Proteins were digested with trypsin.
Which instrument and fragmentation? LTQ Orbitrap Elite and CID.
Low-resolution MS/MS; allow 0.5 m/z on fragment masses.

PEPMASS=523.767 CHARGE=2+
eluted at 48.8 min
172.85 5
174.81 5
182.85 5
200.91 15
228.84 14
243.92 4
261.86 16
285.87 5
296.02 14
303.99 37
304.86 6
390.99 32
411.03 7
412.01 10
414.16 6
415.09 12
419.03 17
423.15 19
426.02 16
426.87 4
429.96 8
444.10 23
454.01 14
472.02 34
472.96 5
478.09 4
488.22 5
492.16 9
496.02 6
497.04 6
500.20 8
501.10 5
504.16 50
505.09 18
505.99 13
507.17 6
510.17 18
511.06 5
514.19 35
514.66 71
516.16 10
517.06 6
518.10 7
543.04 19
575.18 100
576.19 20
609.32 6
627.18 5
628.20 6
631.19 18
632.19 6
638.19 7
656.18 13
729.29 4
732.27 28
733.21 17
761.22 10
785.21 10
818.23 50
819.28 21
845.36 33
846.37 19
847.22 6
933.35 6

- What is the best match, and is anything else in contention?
  LDGWAIESR 0.99

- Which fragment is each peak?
  y1 = 174.81; a2 = 200.91; b2 = 228.84; y2 = 261.86; b3 = 285.87; y3 = 390.99; a4 = 444.10; b4-18 = 454.01; b4 = 472.02; b4 13C = 472.96; y4 = 504.16; y4 13C = 505.09; parent-18^2 = 514.66; b5 = 543.04; y5 = 575.18; y5 13C = 576.19; a6 = 628.20; b6-18 = 638.19; b6 = 656.18; y6 = 761.22; b7 = 785.21; y7 = 818.23; y7 13C = 819.28; y8 = 933.35

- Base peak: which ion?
  The annotation at m/z 575.18 is y5, which stands for the last 5 residues (AIESR), charge 1+.

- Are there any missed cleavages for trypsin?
  No site was missed.

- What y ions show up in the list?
  y1, y2, y3, y4, y5, y6, y7 and y8.